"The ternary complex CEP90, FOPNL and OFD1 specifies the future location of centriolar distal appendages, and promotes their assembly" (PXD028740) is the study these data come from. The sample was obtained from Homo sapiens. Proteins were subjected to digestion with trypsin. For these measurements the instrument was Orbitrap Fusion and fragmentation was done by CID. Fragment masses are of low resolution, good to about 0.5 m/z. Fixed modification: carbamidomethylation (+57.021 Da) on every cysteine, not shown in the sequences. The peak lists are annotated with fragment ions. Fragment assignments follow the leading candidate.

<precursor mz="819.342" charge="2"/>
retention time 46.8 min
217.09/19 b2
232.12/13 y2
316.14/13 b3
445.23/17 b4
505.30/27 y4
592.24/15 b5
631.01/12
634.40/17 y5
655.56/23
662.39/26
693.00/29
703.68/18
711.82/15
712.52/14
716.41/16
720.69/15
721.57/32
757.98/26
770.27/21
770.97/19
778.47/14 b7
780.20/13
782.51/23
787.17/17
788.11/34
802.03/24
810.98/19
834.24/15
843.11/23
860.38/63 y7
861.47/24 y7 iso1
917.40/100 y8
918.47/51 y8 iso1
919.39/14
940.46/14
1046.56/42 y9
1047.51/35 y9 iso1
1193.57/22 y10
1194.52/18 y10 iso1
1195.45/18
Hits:
#1 SEVEM(+15.99)EGPEECLGR (secure)
Molecular formula: C64H104N18O28S2 | From protein: Bromodomain adjacent to zinc finger domain protein 2A (BAZ2A, Q9UIF9) | Residues: 1027-1040